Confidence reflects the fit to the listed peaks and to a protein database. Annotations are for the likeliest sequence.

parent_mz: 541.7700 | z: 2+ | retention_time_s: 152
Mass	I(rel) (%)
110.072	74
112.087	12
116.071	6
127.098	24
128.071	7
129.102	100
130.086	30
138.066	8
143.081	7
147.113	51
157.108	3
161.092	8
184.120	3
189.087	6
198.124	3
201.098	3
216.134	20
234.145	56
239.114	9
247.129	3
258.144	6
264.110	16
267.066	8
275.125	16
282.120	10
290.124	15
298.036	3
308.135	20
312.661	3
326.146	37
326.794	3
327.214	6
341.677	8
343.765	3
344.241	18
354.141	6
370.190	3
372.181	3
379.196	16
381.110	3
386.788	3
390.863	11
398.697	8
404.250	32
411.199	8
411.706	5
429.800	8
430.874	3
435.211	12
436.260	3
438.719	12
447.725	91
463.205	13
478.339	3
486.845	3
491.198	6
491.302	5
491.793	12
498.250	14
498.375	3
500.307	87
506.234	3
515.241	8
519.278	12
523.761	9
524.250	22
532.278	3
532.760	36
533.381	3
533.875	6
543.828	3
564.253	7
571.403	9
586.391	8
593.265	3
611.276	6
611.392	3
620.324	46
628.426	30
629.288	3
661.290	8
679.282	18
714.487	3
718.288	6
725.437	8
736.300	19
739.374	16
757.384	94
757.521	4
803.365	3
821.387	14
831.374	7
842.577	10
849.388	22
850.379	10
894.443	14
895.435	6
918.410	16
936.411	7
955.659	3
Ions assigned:
m/z 147.11: y1
m/z 234.15: y2
m/z 404.25: y4
m/z 519.28: y5
m/z 620.32: y6
m/z 757.38: y7
m/z 379.20: y7++
m/z 894.44: y8
m/z 447.73: y8++
m/z 498.25: y9++
m/z 189.09: b2
m/z 326.15: b3
m/z 463.21: b4
m/z 564.25: b5
m/z 679.28: b6
m/z 736.30: b7
m/z 849.39: b8
m/z 936.41: b9
m/z 129.10: y1-H2O
m/z 130.09: y1-NH3
m/z 216.13: y2-H2O
m/z 739.37: y7-H2O
m/z 370.19: y7-H2O++
m/z 438.72: y8-H2O++
m/z 308.14: b3-H2O
m/z 718.29: b7-H2O
m/z 831.37: b8-H2O
m/z 918.41: b9-H2O
m/z 161.09: a2
m/z 435.21: a4
m/z 821.39: a8
m/z 532.76: p-H2O++
m/z 239.11: TH internal
m/z 247.13: HH-CO internal
m/z 258.14: GLS internal
m/z 275.13: HH internal
m/z 354.14: HTD internal
m/z 491.20: HHTD internal
m/z 110.07: imm(H)
Suggested sequence: STHHTDGLSK (99%)
Chemical formula: C44H71N15O17 | Error: +9.4 ppm | Intensity explained: 66% | Precursor neutral mass: 1081.525 Da

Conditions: Sample from Homo sapiens. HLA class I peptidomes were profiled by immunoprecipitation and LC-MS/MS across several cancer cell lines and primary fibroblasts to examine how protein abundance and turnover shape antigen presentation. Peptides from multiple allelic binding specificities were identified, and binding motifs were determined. The fragmentation method was HCD.